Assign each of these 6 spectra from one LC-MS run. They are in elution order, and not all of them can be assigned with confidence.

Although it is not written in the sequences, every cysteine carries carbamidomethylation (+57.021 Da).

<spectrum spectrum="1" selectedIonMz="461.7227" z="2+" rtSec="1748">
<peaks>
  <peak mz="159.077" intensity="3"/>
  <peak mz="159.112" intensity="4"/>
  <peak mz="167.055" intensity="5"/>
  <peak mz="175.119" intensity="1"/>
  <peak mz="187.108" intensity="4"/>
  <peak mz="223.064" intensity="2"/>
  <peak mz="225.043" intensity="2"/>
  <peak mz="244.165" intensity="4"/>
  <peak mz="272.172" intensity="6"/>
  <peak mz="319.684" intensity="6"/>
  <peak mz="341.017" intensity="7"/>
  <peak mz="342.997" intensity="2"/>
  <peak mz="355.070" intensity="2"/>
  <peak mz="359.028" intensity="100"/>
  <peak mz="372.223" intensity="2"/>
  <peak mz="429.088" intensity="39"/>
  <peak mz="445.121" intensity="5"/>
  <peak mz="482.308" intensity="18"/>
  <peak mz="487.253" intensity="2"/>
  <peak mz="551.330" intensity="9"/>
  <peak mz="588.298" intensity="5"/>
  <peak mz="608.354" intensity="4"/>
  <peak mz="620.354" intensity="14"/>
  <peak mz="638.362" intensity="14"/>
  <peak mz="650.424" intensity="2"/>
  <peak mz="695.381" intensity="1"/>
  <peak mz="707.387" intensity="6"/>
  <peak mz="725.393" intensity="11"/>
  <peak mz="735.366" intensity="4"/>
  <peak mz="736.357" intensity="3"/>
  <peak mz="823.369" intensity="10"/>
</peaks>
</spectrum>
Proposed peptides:
1. VSSS[+79.9663]PLPR | very likely, 95%
Marked peaks: 175.119 -> y1 | 272.172 -> y2 | 482.308 -> y4 | 823.369 -> y7 | 187.108 -> b2 | 551.330 -> y5-H3PO4 | 638.362 -> y6-H3PO4 | 319.684 -> y6-H3PO4 2+ | 725.393 -> y7-H3PO4 | 159.112 -> a2

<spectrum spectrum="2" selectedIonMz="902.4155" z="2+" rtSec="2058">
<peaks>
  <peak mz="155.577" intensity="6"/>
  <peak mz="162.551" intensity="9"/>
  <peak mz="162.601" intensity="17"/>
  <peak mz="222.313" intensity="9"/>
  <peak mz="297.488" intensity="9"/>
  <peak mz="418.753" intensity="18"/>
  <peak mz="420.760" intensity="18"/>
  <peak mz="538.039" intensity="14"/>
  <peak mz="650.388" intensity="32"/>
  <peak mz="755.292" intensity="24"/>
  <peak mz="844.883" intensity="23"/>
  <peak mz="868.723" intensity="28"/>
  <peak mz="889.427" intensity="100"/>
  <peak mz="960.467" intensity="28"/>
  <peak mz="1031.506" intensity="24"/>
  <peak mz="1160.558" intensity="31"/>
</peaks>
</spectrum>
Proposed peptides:
1. TEAGDGIEAAPATEGDATK | toss-up, 60%
2. other | toss-up, 40%
Marked peaks: 889.427 -> y9 | 960.467 -> y10 | 1031.506 -> y11 | 1160.558 -> y12

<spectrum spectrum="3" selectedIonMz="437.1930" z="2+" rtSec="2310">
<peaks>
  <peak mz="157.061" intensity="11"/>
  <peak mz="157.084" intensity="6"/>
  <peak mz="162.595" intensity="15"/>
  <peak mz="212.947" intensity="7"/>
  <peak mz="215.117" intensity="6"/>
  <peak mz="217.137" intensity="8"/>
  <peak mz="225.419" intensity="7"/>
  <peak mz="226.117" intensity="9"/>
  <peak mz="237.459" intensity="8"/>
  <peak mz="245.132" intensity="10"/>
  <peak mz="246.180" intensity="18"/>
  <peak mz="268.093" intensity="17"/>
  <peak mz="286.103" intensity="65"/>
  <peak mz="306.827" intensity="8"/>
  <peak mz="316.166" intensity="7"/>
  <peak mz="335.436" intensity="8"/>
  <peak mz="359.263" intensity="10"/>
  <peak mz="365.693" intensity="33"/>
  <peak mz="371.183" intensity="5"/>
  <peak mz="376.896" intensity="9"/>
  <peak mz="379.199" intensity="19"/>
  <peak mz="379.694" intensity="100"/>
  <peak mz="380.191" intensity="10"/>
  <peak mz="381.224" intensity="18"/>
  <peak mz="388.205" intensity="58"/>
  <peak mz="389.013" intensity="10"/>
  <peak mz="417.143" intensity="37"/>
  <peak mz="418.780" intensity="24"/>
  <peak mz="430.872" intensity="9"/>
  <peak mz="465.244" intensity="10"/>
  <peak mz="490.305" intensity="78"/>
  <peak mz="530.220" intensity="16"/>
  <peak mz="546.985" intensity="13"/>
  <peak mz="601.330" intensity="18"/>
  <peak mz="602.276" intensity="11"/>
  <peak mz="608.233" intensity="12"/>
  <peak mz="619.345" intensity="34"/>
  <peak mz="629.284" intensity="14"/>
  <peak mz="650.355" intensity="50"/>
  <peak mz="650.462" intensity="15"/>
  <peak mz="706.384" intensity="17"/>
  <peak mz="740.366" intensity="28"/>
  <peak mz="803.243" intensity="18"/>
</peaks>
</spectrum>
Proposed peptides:
1. S[+79.9663]SEMLVK | very likely, 85%
2. SS[+79.9663]EMLVK | long shot, 15%
Too few site-determining ions to place the modification firmly.
Marked peaks for the first candidate: 246.180 -> y2 | 359.263 -> y3 | 490.305 -> y4 | 619.345 -> y5 | 706.384 -> y6 | 601.330 -> y5-H2O | 157.061 -> b2-H3PO4 | 286.103 -> b3-H3PO4 | 417.143 -> b4-H3PO4 | 530.220 -> b5-H3PO4 | 388.205 -> precursor-H3PO4 2+ | 217.137 -> internal ML-CO | 245.132 -> internal ML

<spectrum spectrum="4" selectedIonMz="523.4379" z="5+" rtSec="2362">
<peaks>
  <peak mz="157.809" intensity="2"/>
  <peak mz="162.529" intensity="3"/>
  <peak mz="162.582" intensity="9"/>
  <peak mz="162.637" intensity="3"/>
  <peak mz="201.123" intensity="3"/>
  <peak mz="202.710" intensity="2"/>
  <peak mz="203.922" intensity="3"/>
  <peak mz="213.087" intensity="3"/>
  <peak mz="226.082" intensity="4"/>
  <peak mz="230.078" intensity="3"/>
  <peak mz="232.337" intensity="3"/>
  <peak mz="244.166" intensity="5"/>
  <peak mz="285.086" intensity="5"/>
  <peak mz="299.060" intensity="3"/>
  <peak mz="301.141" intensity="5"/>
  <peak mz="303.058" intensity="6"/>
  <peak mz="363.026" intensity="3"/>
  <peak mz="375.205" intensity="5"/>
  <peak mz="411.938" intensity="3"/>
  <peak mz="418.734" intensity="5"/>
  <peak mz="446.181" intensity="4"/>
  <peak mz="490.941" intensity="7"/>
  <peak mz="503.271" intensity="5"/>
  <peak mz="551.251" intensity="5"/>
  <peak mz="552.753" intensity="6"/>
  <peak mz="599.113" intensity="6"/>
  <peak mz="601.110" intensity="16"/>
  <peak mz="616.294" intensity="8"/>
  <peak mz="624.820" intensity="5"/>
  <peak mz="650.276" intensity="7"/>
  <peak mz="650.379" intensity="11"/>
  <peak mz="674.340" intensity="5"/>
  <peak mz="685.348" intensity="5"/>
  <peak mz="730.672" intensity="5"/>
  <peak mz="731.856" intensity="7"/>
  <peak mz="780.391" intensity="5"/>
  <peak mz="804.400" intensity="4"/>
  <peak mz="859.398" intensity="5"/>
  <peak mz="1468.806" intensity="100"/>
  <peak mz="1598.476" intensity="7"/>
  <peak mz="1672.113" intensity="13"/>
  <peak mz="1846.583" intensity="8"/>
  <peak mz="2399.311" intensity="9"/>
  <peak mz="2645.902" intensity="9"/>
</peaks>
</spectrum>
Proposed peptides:
1. NQYGSSHS[+79.9663]LPDVQDHHIKDMPK | long shot, 35%
2. NQY[+79.9663]GSSHSLPDVQDHHIKDMPK | long shot, 25%
3. NQYGSS[+79.9663]HSLPDVQDHHIKDMPK | long shot, 15%
4. NQYGS[+79.9663]SHSLPDVQDHHIKDMPK | long shot, 15%
Too few site-determining ions to place the modification firmly.
Marked peaks for the first candidate: 244.166 -> y2 | 375.205 -> y3 | 503.271 -> y8 2+ | 624.820 -> y10 2+ | 674.340 -> y11 2+ | 731.856 -> y12 2+ | 780.391 -> y13 2+ | 616.294 -> y10-NH3 2+ | 226.082 -> b2-NH3

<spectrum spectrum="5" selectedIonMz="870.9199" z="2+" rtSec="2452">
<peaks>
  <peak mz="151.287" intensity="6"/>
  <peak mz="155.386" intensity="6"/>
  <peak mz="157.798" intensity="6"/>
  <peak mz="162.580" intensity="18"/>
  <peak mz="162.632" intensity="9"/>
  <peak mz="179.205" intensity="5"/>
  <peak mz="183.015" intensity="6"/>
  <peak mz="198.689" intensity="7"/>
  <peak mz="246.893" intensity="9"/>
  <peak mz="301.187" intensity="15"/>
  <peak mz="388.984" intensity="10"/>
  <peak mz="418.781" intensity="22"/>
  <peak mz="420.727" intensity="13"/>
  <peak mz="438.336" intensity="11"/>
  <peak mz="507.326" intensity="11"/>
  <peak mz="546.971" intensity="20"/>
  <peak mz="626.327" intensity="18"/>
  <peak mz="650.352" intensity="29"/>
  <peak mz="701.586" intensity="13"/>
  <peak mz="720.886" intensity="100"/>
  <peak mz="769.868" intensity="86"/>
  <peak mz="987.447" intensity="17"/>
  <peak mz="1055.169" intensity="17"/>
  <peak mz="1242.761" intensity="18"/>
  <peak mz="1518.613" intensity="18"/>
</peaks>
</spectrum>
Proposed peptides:
1. TTPPTQKPPS[+79.9663]PPMPGK | very likely, 90%
Marked peaks: 301.187 -> y3 | 987.447 -> y9 | 769.868 -> y14 2+ | 626.327 -> b6 | 720.886 -> y14-H3PO4 2+

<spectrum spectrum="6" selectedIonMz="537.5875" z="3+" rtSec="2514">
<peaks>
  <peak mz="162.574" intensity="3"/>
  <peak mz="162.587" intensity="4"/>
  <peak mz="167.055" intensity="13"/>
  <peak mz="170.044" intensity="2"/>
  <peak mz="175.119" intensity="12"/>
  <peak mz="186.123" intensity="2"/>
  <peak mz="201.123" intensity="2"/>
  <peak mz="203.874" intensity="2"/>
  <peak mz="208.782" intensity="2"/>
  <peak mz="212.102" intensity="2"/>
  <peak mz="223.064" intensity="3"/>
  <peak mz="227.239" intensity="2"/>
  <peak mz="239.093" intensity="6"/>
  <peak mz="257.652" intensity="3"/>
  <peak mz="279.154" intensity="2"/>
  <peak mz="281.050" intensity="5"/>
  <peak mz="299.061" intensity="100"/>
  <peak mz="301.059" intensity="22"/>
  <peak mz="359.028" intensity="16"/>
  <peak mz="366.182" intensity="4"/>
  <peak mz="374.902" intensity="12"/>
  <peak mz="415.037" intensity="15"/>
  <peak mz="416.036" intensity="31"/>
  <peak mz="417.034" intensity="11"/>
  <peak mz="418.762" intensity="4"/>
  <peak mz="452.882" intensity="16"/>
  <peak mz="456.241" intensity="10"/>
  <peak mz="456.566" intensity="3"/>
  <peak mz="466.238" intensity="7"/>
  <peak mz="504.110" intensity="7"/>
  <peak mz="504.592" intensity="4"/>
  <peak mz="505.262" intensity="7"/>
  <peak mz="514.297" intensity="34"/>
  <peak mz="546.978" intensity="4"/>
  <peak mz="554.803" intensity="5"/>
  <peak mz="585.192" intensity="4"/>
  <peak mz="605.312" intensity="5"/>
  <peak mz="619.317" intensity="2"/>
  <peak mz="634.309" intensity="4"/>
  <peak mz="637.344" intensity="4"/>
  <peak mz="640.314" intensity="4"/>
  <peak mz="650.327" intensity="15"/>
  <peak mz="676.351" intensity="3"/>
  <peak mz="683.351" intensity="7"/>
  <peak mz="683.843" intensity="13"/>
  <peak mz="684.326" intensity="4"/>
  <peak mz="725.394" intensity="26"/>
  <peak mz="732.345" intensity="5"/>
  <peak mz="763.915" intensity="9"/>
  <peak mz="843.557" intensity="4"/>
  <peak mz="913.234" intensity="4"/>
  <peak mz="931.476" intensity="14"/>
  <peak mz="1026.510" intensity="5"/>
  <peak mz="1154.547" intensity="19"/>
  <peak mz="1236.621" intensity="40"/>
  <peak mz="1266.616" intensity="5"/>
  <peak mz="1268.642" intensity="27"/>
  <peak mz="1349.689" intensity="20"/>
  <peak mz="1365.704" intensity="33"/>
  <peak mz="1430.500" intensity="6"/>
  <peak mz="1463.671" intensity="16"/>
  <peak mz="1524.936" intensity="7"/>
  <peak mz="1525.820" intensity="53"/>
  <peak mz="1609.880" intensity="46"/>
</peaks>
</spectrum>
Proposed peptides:
1. FPSLHHS[+79.9663]PNPIER | near certain, 98%
Marked peaks: 175.119 -> y1 | 514.297 -> y4 | 257.652 -> y4 2+ | 725.394 -> y6 | 1463.671 -> y12 | 732.345 -> y12 2+ | 931.476 -> y8-H3PO4 | 466.238 -> y8-H3PO4 2+ | 1268.642 -> y11-H3PO4 | 1365.704 -> y12-H3PO4 | 683.351 -> y12-H3PO4 2+ | 605.312 -> b11-H3PO4 2+

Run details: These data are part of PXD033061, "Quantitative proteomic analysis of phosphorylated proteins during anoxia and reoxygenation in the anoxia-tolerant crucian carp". This sample is of Carassius carassius origin. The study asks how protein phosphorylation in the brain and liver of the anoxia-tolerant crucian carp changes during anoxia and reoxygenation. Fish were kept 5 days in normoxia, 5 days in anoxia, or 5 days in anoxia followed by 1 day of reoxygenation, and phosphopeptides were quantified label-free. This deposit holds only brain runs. Protein cleavage by trypsin. The data come from Q Exactive.